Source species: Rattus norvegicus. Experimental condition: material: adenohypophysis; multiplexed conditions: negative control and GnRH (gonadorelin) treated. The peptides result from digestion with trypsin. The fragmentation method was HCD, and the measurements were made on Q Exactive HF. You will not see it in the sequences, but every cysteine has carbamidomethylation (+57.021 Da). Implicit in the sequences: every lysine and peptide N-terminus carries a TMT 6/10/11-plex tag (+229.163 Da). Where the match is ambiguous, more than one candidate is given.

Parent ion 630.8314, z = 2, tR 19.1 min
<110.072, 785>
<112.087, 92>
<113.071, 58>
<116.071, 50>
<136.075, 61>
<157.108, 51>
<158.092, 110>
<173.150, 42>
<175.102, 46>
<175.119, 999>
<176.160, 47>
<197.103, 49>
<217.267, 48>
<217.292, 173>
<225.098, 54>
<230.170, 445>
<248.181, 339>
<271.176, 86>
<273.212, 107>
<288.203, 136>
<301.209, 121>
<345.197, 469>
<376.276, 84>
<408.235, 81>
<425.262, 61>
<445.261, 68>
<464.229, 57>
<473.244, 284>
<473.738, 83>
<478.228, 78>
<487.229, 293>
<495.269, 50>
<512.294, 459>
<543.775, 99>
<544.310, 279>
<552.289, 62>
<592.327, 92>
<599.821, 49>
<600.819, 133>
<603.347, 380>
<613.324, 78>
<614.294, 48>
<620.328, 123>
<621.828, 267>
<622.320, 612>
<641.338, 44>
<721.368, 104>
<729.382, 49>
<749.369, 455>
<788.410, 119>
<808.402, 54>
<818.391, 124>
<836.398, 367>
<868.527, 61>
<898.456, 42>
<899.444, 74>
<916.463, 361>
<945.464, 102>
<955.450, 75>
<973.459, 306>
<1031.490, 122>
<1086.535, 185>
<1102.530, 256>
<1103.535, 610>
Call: DQFESHLR
Assignment confidence: 99%
Modified residues: only the fixed ones
Explained intensity: 68%
Cleavages seen: 7 of 7
Protein match: Acid ceramidase (Asah1, Q6P7S1)
Protein positions: 378-385
Measured neutral mass: 1259.648 Da
Ion assignments: 110.072 imm. H, 112.087 imm. R-NH3, 157.108 y1-H2O, 158.092 y1-NH3, 175.119 y1, 197.103 int SH-CO, 225.098 int SH, 230.170 cleaved tag, 271.176 y2-NH3, 288.203 y2, 345.197 b1, 408.235 y3-NH3, 425.262 y3, 445.261 a2, 478.228 b6-H2O(2+), 487.229 b6(2+), 495.269 y4-NH3, 512.294 y4, 543.775 b7(2+), 592.327 a3, 620.328 b3, 621.828 parent-H2O(2+), 622.320 parent-NH3(2+), 641.338 y5, 721.368 a4, 749.369 b4, 788.410 y6, 808.402 a5, 818.391 b5-H2O, 836.398 b5, 898.456 y7-H2O, 899.444 y7-NH3, 916.463 y7, 945.464 a6, 955.450 b6-H2O, 973.459 b6, 1086.535 b7